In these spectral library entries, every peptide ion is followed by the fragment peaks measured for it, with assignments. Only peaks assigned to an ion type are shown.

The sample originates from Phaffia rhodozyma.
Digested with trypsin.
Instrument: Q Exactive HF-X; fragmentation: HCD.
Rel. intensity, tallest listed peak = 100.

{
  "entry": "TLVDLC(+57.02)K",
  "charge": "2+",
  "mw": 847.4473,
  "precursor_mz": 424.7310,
  "mz": [747.405, 634.322, 535.254, 488.217, 420.227, 389.149, 328.186, 307.143, 290.117, 289.132, 274.122, 215.139, 215.103, 197.128, 187.144, 147.113, 133.043, 130.086, 129.102],
  "intensity": [3, 41, 17, 2, 17, 2, 6, 23, 1, 2, 4, 20, 2, 2, 100, 4, 5, 2, 5],
  "ion": ["y(6)", "y(5)", "y(4)", "VDLC(+57.02) internal", "y(3)", "DLC(+57.02) internal", "LVD internal", "y(2)", "y(2)-NH3", "y(2)-H2O", "LC(+57.02) internal", "b(2)", "VD internal", "b(2)-H2O", "a(2)", "y(1)", "C(cam) immonium", "y(1)-NH3", "y(1)-H2O"]
}
Posterior probability: 99%

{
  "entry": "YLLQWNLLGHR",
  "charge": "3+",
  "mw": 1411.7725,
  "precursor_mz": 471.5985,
  "mz": [1023.551, 1006.523, 895.489, 878.463, 818.420, 801.390, 709.410, 692.382, 595.367, 568.820, 560.304, 542.272, 518.299, 512.278, 482.283, 465.255, 448.248, 439.735, 429.188, 414.213, 390.239, 369.199, 355.233, 352.171, 315.144, 312.178, 301.129, 287.150, 277.154, 249.160, 242.150, 241.646, 227.175, 199.180, 195.088, 175.119, 159.092, 136.076, 110.072],
  "intensity": [4, 4, 37, 7, 3, 2, 22, 2, 19, 8, 3, 4, 4, 4, 43, 2, 5, 6, 2, 2, 4, 54, 3, 3, 2, 6, 6, 3, 23, 70, 24, 3, 11, 14, 4, 21, 14, 100, 2],
  "ion": ["y(8)", "y(8)-NH3", "y(7)", "y(7)-NH3", "b(6)", "b(6)-NH3", "y(6)", "y(6)-NH3", "y(5)", "y(9)++", "y(9)-NH3++", "LQWN internal", "b(4)", "y(8)++", "y(4)", "y(4)-NH3", "y(7)++", "y(7)-NH3++", "QWN internal", "WNL internal", "b(3)", "y(3)", "LLQ internal", "y(3)-NH3", "QW internal", "y(2)", "WN internal", "QW-CO internal", "b(2)", "a(2)", "LQ internal", "y(4)++", "LL internal", "LL-CO internal", "GH internal", "y(1)", "W immonium", "Y immonium", "H immonium"]
}
Posterior probability: 99%

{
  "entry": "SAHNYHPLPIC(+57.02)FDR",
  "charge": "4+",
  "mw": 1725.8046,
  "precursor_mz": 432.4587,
  "mz": [920.438, 710.299, 597.244, 580.218, 509.249, 460.722, 437.214, 404.180, 355.653, 290.146, 273.119, 219.112, 175.119, 158.092, 136.076, 133.043, 120.081, 110.072],
  "intensity": [19, 35, 45, 9, 9, 86, 73, 32, 25, 23, 9, 10, 75, 9, 10, 43, 100, 16],
  "ion": ["b(8)", "b(6)", "y(4)", "y(4)-NH3", "b(9)++", "b(8)++", "y(3)", "b(7)++", "b(6)++", "y(2)", "y(2)-NH3", "y(3)++", "y(1)", "y(1)-NH3", "Y immonium", "C(cam) immonium", "F immonium", "H immonium"]
}
Posterior probability: 99%

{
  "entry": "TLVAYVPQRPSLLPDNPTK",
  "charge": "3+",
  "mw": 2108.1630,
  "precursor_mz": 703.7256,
  "mz": [1462.800, 1445.771, 1125.640, 1081.584, 948.022, 898.488, 862.969, 781.438, 731.903, 723.392, 722.896, 671.336, 654.308, 548.308, 530.296, 459.256, 442.230, 431.230, 385.244, 382.218, 367.233, 345.213, 334.176, 327.202, 327.129, 314.207, 296.196, 235.107, 215.139, 213.159, 207.112, 187.144, 185.165, 171.113, 147.113, 143.118, 136.076, 129.102],
  "intensity": [13, 3, 6, 4, 44, 46, 36, 25, 76, 7, 3, 21, 3, 3, 3, 20, 3, 3, 7, 4, 3, 22, 15, 3, 3, 21, 3, 9, 86, 3, 4, 100, 3, 8, 4, 8, 15, 3],
  "ion": ["y(13)", "y(13)-NH3", "b(10)", "y(10)", "y(17)++", "y(16)++", "y(15)++", "y(14)++", "y(13)++", "y(13)-NH3++", "y(13)-H2O++", "y(6)", "y(6)-NH3", "b(5)", "b(5)-H2O", "y(4)", "y(4)-NH3", "AYVP internal", "b(4)", "PQR internal", "b(4)-H2O", "y(3)", "VAY internal", "y(3)-H2O", "PDN internal", "b(3)", "b(3)-H2O", "AY internal", "b(2)", "LV internal", "AY-CO internal", "a(2)", "LV-CO internal", "VA internal", "y(1)", "VA-CO internal", "Y immonium", "y(1)-H2O"]
}
Posterior probability: 99%

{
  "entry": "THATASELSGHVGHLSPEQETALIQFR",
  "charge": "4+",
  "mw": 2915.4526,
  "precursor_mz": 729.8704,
  "mz": [1331.682, 1105.596, 1088.566, 977.541, 906.939, 906.434, 848.497, 793.389, 784.383, 749.871, 747.450, 724.007, 693.330, 690.661, 690.327, 684.324, 676.414, 666.351, 657.836, 647.314, 604.628, 563.329, 544.298, 529.261, 450.246, 411.199, 355.161, 322.187, 310.151, 308.171, 258.108, 251.150, 239.113, 227.103, 199.108, 195.087, 175.119, 173.092, 167.093, 120.081, 110.071],
  "intensity": [10, 19, 9, 40, 17, 12, 60, 36, 25, 14, 52, 11, 16, 18, 10, 9, 57, 23, 18, 15, 11, 56, 11, 14, 35, 12, 30, 9, 32, 8, 9, 14, 100, 18, 11, 33, 18, 8, 12, 15, 19],
  "ion": ["y(11)", "y(9)", "y(9)-NH3", "y(8)", "b(18)++ isotope", "b(18)++", "y(7)", "b(16)++", "b(16)-H2O++", "b(15)++", "y(6)", "b(21)+++", "b(14)++", "b(20)+++ isotope", "b(20)+++", "b(14)-H2O++", "y(5)", "y(11)++", "y(11)-NH3++", "b(19)+++", "b(18)+++", "y(4)", "y(9)-H2O++", "b(16)+++", "y(3)", "b(4)", "PEQ internal", "y(2)", "b(3)", "GHL internal", "EQ internal", "HL internal", "b(2)", "PE internal", "PE-CO internal", "GH internal", "y(1)", "AT internal", "GH-CO internal", "F immonium", "H immonium"]
}
Posterior probability: 99%